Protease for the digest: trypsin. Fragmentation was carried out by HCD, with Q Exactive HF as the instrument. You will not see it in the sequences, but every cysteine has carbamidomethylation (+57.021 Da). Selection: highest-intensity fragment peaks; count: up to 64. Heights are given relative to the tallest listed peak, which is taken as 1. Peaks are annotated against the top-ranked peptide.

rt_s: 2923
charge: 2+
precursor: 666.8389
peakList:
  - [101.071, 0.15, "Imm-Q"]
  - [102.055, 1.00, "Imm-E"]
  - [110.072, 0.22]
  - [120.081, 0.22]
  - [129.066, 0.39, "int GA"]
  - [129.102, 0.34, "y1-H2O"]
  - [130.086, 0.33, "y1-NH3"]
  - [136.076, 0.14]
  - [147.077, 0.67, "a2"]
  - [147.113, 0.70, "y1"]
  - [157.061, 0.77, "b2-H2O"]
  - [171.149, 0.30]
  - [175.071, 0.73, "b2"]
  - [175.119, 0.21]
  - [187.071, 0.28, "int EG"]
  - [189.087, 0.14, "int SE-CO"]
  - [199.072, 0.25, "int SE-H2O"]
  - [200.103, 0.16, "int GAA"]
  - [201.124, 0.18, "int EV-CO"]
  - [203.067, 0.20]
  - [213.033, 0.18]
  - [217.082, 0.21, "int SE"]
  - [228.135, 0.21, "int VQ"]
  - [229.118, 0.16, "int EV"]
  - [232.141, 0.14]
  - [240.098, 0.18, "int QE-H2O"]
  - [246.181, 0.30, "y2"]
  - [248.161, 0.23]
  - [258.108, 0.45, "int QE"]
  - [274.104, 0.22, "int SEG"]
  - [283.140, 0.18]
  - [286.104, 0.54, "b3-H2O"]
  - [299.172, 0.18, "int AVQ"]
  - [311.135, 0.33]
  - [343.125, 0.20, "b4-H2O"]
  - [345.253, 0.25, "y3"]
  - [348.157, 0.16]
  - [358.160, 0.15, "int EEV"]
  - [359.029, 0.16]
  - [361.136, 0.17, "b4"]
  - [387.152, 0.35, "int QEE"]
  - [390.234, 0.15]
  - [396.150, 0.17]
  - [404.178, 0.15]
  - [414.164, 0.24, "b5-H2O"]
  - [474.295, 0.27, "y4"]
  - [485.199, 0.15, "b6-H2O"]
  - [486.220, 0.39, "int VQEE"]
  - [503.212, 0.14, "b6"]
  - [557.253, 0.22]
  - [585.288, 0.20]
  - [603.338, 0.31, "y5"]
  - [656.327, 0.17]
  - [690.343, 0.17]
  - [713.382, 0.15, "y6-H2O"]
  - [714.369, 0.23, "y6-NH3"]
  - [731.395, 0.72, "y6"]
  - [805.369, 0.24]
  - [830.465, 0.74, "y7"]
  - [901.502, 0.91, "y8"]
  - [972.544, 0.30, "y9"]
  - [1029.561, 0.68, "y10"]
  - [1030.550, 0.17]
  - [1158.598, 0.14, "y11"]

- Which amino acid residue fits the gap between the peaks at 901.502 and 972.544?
  Gap of 71.042 observed, consistent with residue mass 71.037 for alanine (A).

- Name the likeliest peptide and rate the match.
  {"SSEGAAVQEEVVK": "99%"}